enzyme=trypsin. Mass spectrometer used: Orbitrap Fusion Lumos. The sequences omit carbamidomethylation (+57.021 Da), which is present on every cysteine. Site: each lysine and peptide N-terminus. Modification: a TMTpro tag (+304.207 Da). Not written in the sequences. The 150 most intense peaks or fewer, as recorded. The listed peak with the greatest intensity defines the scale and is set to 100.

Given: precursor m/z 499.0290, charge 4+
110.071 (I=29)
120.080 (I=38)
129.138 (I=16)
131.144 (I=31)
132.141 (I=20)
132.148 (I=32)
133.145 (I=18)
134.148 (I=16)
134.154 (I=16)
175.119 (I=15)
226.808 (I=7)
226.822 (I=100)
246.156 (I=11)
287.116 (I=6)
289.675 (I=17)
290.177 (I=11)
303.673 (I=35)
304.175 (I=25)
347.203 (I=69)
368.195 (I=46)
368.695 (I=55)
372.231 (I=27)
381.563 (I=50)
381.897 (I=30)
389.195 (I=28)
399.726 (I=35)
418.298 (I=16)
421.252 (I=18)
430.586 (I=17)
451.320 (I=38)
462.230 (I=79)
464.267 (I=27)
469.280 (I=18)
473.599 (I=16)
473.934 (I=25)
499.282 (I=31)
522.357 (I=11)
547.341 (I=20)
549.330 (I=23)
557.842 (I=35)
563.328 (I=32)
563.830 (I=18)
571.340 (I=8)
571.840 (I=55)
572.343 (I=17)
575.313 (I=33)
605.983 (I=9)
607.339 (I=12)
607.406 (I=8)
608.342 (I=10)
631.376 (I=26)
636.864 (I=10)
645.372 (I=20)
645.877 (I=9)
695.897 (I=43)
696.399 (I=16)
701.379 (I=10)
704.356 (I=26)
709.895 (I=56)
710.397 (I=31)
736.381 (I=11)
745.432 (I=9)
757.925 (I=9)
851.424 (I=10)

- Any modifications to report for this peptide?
  No reportable modification.

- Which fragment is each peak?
  imm(F) 120.080; reporter 129.138; reporter 131.144; reporter 132.141; reporter 132.148; reporter 133.145; reporter 134.148; reporter 134.154; y1 175.119; y2 246.156; y3 347.203; b6^3 381.563; b6^3 13C 381.897; b7^3 430.586; y4 462.230; b8^3 473.599; b8^3 13C 473.934; b6-NH3^2 563.328; b6-NH3^2 13C 563.830; b6^2 571.840; b6^2 13C 572.343; y5 575.313; b7-NH3^2 636.864; b7^2 645.372; b7^2 13C 645.877; b8-NH3^2 701.379; y6 704.356; b8^2 709.895; b8^2 13C 710.397; b9-NH3^2 757.925; y7 851.424

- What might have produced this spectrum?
  #1 RRPLWEFEIDTAR 0.99

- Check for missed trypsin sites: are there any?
  1 missed, following R1.

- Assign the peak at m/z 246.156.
  The ion observed at m/z 246.156 is y2. It represents the last 2 residues (AR), charge 1+.

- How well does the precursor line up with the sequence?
  The calculated m/z equals 499.0289; accordingly, the error equals +0.2 ppm.